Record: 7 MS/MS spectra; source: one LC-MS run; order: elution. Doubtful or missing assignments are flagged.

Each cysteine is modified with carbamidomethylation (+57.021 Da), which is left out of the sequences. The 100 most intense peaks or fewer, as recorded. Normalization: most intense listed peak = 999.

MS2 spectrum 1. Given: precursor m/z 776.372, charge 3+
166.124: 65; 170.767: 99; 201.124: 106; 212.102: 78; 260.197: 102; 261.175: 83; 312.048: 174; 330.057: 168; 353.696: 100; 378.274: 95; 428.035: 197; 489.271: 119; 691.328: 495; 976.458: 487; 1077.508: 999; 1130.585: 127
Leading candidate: KYKPNMTCQVTGEVSDDNLK (0.90)
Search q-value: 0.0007 | Neutral mass: 2326.094 Da | Residues whose order the peaks leave open: K1-V10, G12-V14, S15-D16, D17-N18, L19-K20
Peaks accounted for: 260.197 (y2), 489.271 (y4), 691.328 (y6), 976.458 (y9), 1077.508 (y10), 201.124 (internal VT), 212.102 (internal PN)

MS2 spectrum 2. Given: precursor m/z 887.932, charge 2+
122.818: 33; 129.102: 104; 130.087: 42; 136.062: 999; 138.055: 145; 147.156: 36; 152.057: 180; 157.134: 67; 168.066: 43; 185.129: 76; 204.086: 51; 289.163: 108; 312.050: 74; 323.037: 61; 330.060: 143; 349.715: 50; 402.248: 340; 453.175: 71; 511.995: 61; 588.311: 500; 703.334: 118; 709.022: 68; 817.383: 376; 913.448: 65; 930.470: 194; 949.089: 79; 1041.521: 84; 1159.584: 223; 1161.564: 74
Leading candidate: LASNTETQLNDADINR (0.99)
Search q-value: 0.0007 | Neutral mass: 1773.849 Da | Residues whose order the peaks leave open: L1-A2, S3-E6, T7-Q8, A12-D13, N15-R16
Peaks accounted for: 289.163 (y2), 402.248 (y3), 588.311 (y5), 703.334 (y6), 817.383 (y7), 930.470 (y8), 1159.584 (y10), 185.129 (b2), 913.448 (y8-NH3), 157.134 (a2)

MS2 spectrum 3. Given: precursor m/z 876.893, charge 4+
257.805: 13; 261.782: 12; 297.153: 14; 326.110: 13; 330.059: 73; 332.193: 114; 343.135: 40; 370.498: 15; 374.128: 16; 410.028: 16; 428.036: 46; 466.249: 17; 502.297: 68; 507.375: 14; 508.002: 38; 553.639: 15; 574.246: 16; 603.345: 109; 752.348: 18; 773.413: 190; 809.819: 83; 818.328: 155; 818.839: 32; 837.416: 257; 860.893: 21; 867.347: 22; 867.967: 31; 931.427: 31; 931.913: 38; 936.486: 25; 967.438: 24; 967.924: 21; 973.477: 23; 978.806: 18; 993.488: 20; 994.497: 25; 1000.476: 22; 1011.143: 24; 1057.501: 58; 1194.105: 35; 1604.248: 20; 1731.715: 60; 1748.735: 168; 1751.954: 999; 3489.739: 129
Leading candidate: NNNAM[Oxidation]DDQGHGTHVAGIIAAQSDNGYSM[Oxidation]TGLNAK (0.90)
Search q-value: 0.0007 | Neutral mass: 3503.543 Da | Residues whose order the peaks leave open: A4-G16, I18-N24, S27-M28, G30-L31, N32-K34
Peaks accounted for: 332.193 (y3), 502.297 (y5), 603.345 (y6), 837.416 (y8), 1000.476 (y9), 1057.501 (y10), 343.135 (b3), 818.328 (b16²⁺), 1748.735 (b17), 773.413 (y8-CH4SO), 326.110 (b3-NH3), 809.819 (b16-NH3²⁺), 1731.715 (b17-NH3), 860.893 (precursor-CH4SO⁴⁺), 374.128 (internal SDNG)

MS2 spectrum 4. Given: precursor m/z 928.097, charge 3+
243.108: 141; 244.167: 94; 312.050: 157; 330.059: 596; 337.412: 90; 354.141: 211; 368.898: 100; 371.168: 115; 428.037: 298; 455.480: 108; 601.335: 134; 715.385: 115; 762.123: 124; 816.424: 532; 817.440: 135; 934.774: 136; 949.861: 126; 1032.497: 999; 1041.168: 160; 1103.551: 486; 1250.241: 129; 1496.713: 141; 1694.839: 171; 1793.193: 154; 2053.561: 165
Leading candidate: QNQQSAAGQGQFGTEFASETNAQQVR (0.90)
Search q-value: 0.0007 | Neutral mass: 2781.269 Da | Residues whose order the peaks leave open: Q1-N2, Q4-F16, S18-E19, A22-R26
Peaks accounted for: 601.335 (y5), 715.385 (y6), 816.424 (y7), 1032.497 (y9), 1103.551 (y10), 243.108 (b2), 371.168 (b3), 354.141 (b3-NH3)

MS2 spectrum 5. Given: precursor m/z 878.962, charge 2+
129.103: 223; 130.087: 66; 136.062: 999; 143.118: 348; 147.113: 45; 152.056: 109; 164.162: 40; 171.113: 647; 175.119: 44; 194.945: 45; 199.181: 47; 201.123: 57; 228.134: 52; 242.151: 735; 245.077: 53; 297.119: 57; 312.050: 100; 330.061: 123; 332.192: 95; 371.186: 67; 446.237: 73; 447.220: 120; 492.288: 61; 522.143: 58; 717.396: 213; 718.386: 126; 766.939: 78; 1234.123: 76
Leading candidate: GLAVEANASNISALNGQK (0.90)
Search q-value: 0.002 | Neutral mass: 1755.909 Da | Residues whose order the peaks leave open: G1-L2, V4-I11, S12-L14, G16-Q17
Peaks accounted for: 147.113 (y1), 332.192 (y3), 446.237 (y4), 717.396 (y7), 171.113 (b2), 242.151 (b3), 129.103 (y1-H2O), 130.087 (y1-NH3), 143.118 (a2), 201.123 (internal IS), 228.134 (internal NI)

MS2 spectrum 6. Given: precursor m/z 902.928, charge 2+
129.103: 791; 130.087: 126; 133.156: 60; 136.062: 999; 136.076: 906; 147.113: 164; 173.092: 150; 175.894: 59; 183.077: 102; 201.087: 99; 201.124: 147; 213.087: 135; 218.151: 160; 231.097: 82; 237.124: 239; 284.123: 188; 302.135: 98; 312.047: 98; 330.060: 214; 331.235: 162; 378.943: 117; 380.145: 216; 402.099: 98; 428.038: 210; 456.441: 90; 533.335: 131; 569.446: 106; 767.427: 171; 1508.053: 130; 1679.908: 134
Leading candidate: EATYDETIDSFTTIAK (0.90)
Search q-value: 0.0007 | Neutral mass: 1803.841 Da | Residues whose order the peaks leave open: E1-A2, Y4-D9, S10-F11
Peaks accounted for: 147.113 (y1), 218.151 (y2), 331.235 (y3), 533.335 (y5), 767.427 (y7), 201.087 (b2), 302.135 (b3), 129.103 (y1-H2O), 130.087 (y1-NH3), 201.124 (y2-NH3), 183.077 (b2-H2O), 284.123 (b3-H2O), 173.092 (a2), 213.087 (internal ET-H2O), 231.097 (internal ET), 380.145 (internal TYD), 136.076 (immonium Y)

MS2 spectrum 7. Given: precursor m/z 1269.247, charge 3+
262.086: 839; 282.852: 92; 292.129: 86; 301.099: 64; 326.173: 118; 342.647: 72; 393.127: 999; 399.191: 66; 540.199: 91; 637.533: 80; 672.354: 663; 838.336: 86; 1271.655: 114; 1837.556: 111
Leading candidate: M[Oxidation]NMFIGDILEEYNQNDWYELNKDELPDLAEK (0.55)
Neutral mass: 3804.719 Da
Peaks accounted for: 672.354 (y6), 1271.655 (y11), 262.086 (b2), 393.127 (b3), 540.199 (b4), 326.173 (internal LPD)

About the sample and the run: Proteomics-type runs of Bacillus samples. Conditions of this sample: organism: Bacillus sp. Digestion enzyme: trypsin.